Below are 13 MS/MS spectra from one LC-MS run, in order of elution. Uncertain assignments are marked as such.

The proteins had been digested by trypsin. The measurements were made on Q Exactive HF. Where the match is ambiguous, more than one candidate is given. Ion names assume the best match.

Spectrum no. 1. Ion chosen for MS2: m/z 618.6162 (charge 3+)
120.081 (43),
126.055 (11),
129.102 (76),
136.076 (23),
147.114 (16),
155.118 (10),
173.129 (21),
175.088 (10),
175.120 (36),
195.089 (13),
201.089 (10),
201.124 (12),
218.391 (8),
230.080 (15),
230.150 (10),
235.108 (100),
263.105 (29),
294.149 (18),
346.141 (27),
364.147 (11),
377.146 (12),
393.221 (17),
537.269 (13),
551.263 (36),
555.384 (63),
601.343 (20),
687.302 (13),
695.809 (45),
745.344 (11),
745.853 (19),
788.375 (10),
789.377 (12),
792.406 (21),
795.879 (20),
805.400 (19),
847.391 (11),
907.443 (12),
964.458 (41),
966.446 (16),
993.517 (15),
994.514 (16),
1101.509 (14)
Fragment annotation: 175.12 [y1 +R], 792.41 [y6], 907.44 [y7 +D], 964.46 [y8 +G], 1101.51 [y9 +H], 551.26 [y9^2], 695.81 [y12^2 +SAM], 745.34 [y13^2 +V], 795.88 [y14^2 +T], 263.11 [b2 +DF], 364.15 [b3 +T], 687.30 [y12-17^2], 346.14 [b3-18], 235.11 [a2], 173.13 [TV-28 internal], 195.09 [HG internal], 201.12 [TV internal], 120.08 [imm F]
Proposed peptide: DFTVSAMHGDMTQKER via the M+1 peak
Est. probability: 99%
Lower-ranked matches: none in contention
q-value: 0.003
Precursor neutral mass: 1852.827 Da (M+1 peak)

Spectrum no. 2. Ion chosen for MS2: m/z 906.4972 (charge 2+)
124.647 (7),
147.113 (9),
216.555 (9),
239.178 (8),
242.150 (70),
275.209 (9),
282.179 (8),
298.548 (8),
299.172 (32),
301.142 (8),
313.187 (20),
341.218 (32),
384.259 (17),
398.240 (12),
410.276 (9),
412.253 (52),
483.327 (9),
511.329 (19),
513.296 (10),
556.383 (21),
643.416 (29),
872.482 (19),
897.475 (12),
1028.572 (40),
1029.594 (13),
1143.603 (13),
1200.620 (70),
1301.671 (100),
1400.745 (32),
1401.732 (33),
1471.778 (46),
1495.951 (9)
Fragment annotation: 147.11 [y1 +K], 275.21 [y2 +K], 556.38 [y5 +PAL], 643.42 [y6 +S], 872.48 [y8 +ND], 1028.57 [y10 +GV], 1143.60 [y11 +D], 1200.62 [y12 +G], 1301.67 [y13 +T], 1400.75 [y14 +V], 1471.78 [y15 +A], 242.15 [b3 +GAI], 341.22 [b4 +V], 412.25 [b5 +A], 511.33 [b6 +V], 384.26 [a5], 483.33 [a6], 282.18 [PAL internal], 410.28 [PALK internal]
Proposed peptide: GAIVAVTGDGVNDSPALKK
Est. probability: 99%
Lower-ranked matches: none in contention
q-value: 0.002
Precursor neutral mass: 1810.980 Da

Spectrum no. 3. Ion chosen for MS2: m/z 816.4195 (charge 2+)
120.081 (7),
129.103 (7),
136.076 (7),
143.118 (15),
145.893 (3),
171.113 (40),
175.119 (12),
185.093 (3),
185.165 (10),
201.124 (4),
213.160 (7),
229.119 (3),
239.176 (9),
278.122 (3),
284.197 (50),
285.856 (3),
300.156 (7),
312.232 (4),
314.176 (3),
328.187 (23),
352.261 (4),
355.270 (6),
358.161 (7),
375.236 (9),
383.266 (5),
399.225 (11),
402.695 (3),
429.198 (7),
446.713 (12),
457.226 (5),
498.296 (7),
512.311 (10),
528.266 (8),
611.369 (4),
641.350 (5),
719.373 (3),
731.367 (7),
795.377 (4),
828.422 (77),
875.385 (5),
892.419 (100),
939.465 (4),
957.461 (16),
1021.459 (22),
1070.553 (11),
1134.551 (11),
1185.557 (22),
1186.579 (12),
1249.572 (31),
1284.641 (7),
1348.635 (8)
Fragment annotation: no assignments
Proposed peptide: unidentified
Precursor neutral mass: 1630.824 Da

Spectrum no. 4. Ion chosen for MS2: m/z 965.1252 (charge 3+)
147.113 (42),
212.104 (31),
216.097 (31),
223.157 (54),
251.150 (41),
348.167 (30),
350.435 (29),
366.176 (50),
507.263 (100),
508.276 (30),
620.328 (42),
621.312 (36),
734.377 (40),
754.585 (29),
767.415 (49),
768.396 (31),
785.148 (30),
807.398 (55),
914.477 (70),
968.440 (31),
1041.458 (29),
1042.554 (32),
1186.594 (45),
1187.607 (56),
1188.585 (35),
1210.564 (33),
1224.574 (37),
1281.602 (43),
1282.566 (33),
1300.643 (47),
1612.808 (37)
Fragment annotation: 147.11 [y1 +K], 507.26 [y4 +C(+57.02)TV], 767.42 [y6 +FI], 914.48 [y7 +F], 1042.55 [y8 +Q], 1186.59 [y10 +GS], 1300.64 [y11 +N], 807.40 [y14^2 +PN(+0.98)T], 251.15 [b2 +HL], 223.16 [a2], 216.10 [TN internal], 1187.61 [y10 isotope]
Proposed peptide: HLEPGTLSMANAGPN(+0.98)TNGSQFFIC(+57.02)TVK via the M+1 peak
Est. probability: 35%
Lower-ranked matches: HLEPGTLSMAN(+0.98)AGPNTNGSQFFIC(+57.02)TVK via the M+1 peak (confidence 30%); HLEPGTLSMANAGPNTN(+0.98)GSQFFIC(+57.02)TVK via the M+1 peak (confidence 25%)
Precursor neutral mass: 2892.354 Da (M+1 peak)

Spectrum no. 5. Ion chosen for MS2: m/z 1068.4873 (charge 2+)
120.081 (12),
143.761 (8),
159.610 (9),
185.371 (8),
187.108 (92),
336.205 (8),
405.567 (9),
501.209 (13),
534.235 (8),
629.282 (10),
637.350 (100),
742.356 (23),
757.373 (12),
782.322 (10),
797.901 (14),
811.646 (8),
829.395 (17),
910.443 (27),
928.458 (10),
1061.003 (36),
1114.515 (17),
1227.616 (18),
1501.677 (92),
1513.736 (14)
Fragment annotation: 187.11 [y2 +PA], 501.21 [b4], 629.28 [b5 +Q], 742.36 [b6 +I], 829.40 [b7 +S], 928.46 [b8 +V], 1114.52 [b10 +GE], 1227.62 [b11 +I], 1513.74 [b14 +TNA], 757.37 [b14^2], 910.44 [b8-18], 120.08 [imm F]
Proposed peptide: AYHEQISVGEITNAC(+57.02)FEPA
Est. probability: 90%
Lower-ranked matches: none in contention
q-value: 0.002
Precursor neutral mass: 2134.960 Da

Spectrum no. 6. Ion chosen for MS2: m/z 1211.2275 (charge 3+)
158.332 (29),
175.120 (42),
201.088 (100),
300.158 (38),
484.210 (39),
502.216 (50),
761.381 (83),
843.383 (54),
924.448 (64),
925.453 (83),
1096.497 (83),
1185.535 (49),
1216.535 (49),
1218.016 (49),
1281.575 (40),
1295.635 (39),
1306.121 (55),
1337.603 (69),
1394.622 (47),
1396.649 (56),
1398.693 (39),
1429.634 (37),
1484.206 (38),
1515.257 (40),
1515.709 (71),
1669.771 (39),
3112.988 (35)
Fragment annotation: 175.12 [y1 +R], 761.38 [y6], 924.45 [y7 +Y], 1096.50 [y9 +GD], 1295.64 [y11 +AK], 1396.65 [y12 +T], 1669.77 [y15 +SGE], 1216.54 [y22^2], 1337.60 [y24^2 +LE], 201.09 [b2 +AE], 300.16 [b3 +V], 502.22 [b5 +SD], 843.38 [b9], 484.21 [b5-18], 925.45 [y7 isotope]
Proposed peptide: AEVSDVGNAILEGADC(+57.02)VM(+15.99)LSGETAKGDYPMVC(+57.02)VR via the M+2 peak
Est. probability: 90%
Lower-ranked matches: none in contention
Precursor neutral mass: 3630.661 Da (M+2 peak)

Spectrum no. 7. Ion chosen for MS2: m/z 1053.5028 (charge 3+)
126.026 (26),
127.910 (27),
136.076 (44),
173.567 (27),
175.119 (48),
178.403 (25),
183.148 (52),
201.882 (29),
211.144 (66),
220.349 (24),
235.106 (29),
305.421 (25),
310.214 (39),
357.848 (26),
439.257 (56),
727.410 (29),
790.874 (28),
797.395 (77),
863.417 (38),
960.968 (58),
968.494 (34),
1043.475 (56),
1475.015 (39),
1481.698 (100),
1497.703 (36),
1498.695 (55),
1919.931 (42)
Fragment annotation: 175.12 [y1 +R], 797.40 [y7], 1043.48 [y9 +MD], 1481.70 [y13], 1919.93 [y17], 1497.70 [y27^2], 235.11 [b2 +YA], 136.08 [imm Y]
Proposed peptide: YASIC(+57.02)QMN(+0.98)GLVPIVEPEVLMDGAHDLER via the M+1 peak
Est. probability: 70%
Lower-ranked matches: none in contention
Precursor neutral mass: 3157.487 Da (M+1 peak)

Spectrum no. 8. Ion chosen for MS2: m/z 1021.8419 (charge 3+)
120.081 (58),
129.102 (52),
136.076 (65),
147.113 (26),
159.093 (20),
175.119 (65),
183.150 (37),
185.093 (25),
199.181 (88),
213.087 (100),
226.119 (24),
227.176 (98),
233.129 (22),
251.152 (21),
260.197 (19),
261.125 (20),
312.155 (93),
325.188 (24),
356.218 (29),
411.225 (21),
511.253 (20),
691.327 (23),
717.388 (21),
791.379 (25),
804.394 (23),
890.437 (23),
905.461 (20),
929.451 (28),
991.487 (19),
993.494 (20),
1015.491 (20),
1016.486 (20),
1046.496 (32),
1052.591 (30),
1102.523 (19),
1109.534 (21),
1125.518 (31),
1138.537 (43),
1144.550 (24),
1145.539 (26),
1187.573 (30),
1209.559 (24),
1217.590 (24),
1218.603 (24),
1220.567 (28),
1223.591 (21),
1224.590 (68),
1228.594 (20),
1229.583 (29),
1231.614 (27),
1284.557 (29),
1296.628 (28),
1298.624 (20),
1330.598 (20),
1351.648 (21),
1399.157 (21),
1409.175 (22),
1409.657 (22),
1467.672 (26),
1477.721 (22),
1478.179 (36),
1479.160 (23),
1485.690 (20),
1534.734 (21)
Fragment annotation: 175.12 [y1 +R], 691.33 [y5], 1284.56 [y10], 791.38 [y13^2 +AIL], 1046.50 [y18^2], 1231.61 [y22^2], 227.18 [b2 +LL], 356.22 [b3 +E], 1409.66 [y25-18^2], 199.18 [a2], 1015.49 [p-18^3], 325.19 [PQV internal], 511.25 [PQVAD internal], 120.08 [imm F], 136.08 [imm Y]
Proposed peptide: LLEMNLVSAPQVADAILGNQM(+15.99)FTHYDR via the M+1 peak
Est. probability: 85%
Lower-ranked matches: none in contention
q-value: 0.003
Precursor neutral mass: 3062.504 Da (M+1 peak)

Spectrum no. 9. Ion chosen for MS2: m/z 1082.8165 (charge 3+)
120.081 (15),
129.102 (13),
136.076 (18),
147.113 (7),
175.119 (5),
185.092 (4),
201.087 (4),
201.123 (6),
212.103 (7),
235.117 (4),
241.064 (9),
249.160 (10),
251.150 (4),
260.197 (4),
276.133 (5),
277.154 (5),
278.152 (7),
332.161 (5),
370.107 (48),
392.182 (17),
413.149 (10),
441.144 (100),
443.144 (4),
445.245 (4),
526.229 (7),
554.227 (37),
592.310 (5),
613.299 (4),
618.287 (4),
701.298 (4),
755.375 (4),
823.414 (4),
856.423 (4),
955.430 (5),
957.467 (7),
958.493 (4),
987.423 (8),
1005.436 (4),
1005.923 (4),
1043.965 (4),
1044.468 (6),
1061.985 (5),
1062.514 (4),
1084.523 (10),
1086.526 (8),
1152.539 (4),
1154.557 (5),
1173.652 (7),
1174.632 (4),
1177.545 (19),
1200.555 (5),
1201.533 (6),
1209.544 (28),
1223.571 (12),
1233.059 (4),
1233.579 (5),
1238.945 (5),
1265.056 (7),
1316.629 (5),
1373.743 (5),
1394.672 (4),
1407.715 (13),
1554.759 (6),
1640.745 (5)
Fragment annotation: 147.11 [y1 +K], 278.15 [y2 +M], 592.31 [y5 +NSI], 755.38 [y6 +Y], 856.42 [y7 +T], 957.47 [y8 +T], 1223.57 [y10 +HE], 1640.75 [y14], 987.42 [y17^2 +GM(+15.99)E], 1043.97 [y18^2 +L], 1209.54 [y21^2 +PSF], 241.06 [b2 +C(+39.99)P], 370.11 [b3 +E], 441.14 [b4 +A], 554.23 [b5 +L], 701.30 [b6 +F], 129.10 [y1-18], 955.43 [y17-64^2], 1177.55 [y21-64^2], 1265.06 [y22-17^2], 413.15 [a4], 526.23 [a5], 185.09 [PS internal], 201.09 [EA internal], 201.12 [SI internal], 251.15 [LH internal], 276.13 [FQ internal], 332.16 [PSF internal], 445.25 [PSFL internal], 120.08 [imm F], 136.08 [imm Y], 1044.47 [y18^2 isotope]
Proposed peptide: C(+39.99)PEALFQPSFLGM(+15.99)ESC(+57.02)GLHETTYNSIMK
Est. probability: 75%
Lower-ranked matches: none in contention
Precursor neutral mass: 3245.428 Da

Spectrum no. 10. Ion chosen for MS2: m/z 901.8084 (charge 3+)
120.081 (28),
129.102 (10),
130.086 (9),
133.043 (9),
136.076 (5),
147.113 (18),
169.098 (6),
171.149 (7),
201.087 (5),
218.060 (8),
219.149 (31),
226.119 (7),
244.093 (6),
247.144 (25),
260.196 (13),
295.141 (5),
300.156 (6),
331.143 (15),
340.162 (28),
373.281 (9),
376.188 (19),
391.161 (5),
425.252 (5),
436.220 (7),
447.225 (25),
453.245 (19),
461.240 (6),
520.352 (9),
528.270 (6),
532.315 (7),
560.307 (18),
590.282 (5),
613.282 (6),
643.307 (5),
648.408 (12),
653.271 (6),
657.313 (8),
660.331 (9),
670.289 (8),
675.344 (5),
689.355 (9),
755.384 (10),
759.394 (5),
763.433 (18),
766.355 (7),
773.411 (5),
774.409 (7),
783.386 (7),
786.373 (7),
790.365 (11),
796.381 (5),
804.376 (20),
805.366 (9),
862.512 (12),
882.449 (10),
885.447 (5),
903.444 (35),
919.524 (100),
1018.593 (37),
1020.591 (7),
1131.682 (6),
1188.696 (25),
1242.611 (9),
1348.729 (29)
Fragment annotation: no assignments
Proposed peptide: no confident match
Precursor neutral mass: 2702.403 Da

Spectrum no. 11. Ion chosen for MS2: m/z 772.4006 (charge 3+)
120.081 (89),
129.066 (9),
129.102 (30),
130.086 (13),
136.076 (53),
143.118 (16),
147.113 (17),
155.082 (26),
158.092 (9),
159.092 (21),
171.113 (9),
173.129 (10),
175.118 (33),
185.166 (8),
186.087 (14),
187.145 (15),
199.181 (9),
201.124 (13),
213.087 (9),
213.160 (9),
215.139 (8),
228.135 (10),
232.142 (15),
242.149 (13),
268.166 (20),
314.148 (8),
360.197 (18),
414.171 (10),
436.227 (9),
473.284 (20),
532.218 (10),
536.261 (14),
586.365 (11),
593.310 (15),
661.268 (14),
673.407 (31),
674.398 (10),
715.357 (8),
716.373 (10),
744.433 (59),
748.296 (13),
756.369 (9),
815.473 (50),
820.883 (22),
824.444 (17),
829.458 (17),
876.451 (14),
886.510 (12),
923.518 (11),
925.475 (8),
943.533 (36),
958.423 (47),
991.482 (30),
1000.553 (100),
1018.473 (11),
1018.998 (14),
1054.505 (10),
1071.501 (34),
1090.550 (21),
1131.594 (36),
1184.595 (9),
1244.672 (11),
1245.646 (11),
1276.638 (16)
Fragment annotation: no assignments
Proposed peptide: unassigned
Precursor neutral mass: 2314.180 Da

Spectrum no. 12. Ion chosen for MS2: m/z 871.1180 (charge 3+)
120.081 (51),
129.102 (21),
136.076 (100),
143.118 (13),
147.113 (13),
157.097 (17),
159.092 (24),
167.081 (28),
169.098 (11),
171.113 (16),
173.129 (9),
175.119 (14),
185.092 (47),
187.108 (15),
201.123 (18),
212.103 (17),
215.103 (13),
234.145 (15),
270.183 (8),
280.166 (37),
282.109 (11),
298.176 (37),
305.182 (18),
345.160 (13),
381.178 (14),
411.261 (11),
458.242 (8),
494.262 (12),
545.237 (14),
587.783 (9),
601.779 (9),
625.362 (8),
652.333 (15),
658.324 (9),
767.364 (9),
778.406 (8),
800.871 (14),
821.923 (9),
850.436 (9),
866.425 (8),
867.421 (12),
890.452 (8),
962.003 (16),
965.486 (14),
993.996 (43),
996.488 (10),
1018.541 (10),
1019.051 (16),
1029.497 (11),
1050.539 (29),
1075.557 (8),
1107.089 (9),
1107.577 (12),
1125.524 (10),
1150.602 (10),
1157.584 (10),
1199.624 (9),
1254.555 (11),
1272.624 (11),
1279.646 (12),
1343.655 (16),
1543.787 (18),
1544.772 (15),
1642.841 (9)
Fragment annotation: no assignments
Proposed peptide: unidentified
Precursor neutral mass: 2610.332 Da

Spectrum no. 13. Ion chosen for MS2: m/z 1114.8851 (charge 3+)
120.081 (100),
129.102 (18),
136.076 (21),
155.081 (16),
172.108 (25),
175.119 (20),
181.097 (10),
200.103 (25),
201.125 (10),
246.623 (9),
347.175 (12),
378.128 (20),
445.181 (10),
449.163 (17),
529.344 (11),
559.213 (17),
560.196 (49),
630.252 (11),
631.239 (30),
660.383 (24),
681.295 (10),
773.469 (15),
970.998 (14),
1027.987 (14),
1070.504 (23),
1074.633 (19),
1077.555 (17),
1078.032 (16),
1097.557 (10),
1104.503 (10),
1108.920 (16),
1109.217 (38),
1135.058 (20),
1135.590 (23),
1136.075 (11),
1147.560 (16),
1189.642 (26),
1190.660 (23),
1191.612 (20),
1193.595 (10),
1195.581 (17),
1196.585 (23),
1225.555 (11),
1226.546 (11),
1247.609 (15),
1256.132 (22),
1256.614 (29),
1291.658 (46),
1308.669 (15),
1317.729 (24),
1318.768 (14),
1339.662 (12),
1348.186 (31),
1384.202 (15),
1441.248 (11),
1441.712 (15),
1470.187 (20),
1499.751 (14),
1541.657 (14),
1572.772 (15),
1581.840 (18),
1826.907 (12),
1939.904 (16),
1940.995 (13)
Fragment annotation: 175.12 [y1 +R], 529.34 [y4 +QLL], 660.38 [y5 +M], 773.47 [y6 +I], 1074.63 [y9 +STL], 1077.56 [y18^2], 1135.06 [y19^2 +D], 1191.61 [y20^2 +L], 1256.13 [y21^2 +E], 1291.66 [y22^2 +A], 1348.19 [y23^2 +I], 200.10 [b2 +QA], 347.18 [b3 +F], 1247.61 [y21-17^2], 559.21 [b5-18], 560.20 [b5-17], 630.25 [b6-18], 631.24 [b6-17], 172.11 [a2], 1109.22 [p-17^3], 378.13 [FDD internal], 449.16 [AFDD internal], 120.08 [imm F], 136.08 [imm Y]
Proposed peptide: QAFDDAIAELDTLNED(+14.02)SYKDSTLIMQLLR
Est. probability: 35%
Lower-ranked matches: QAFDDAIAELDTLNE(+14.02)DSYKDSTLIMQLLR (confidence 30%); QAFDDAIAELDTLNEDSYK(+14.02)DSTLIMQLLR (confidence 15%); QAFDDAIAELDTLNEDSYKD(+14.02)STLIMQLLR (confidence 5%)
Precursor neutral mass: 3341.633 Da